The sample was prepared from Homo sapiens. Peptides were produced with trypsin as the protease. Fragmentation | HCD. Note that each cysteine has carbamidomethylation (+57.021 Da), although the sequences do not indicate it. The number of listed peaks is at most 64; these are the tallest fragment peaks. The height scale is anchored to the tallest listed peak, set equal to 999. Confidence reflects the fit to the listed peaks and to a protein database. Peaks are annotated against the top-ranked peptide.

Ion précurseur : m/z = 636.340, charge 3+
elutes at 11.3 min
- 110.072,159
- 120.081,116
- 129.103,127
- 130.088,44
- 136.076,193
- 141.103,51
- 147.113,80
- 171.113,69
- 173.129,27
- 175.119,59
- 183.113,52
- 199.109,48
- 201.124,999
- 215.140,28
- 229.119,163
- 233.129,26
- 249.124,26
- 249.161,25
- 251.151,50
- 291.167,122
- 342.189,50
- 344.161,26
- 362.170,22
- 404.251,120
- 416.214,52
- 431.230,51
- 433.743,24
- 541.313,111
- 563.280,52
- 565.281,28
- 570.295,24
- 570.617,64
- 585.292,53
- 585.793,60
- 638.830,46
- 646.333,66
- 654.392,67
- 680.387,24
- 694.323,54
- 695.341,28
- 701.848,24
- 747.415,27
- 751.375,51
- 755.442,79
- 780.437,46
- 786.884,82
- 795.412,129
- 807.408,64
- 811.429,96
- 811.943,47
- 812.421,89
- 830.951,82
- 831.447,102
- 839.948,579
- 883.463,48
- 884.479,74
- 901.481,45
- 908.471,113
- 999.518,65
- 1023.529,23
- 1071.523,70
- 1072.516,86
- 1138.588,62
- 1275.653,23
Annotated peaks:
m/z 147.113: y1+
m/z 291.167: y3+
m/z 404.251: y4+
m/z 541.313: y5+
m/z 654.392: y6+
m/z 755.442: y7+
m/z 884.479: y8+
m/z 999.518: y9+
m/z 747.415: y13++
m/z 811.429: y14++
m/z 839.948: y15++
m/z 229.119: b2+
m/z 570.295: b5+
m/z 780.437: b7+
m/z 1023.529: b9+
m/z 129.103: y1-H2O+
m/z 130.088: y1-NH3+
m/z 433.743: y8-H2O++
m/z 830.951: y15-H2O++
m/z 831.447: y15-NH3++
m/z 201.124: a2+
m/z 171.113: internal LG
m/z 215.140: internal TL
m/z 251.151: internal LH
m/z 342.189: internal GQR
m/z 110.072: Imm-H
Best hit: DLGQRPLQN(+0.98)ETLHLGSK
ID confidence: fairly confident, 95%
Alternative assignments: none in contention
Modifications: deamidation on N9
Chemical formula: C81H135N25O28
Share of listed intensity explained: 61%
Precursor neutral mass: 1905.998 Da
Stretches of unproven order: D1-L2, P6-L7, G15-S16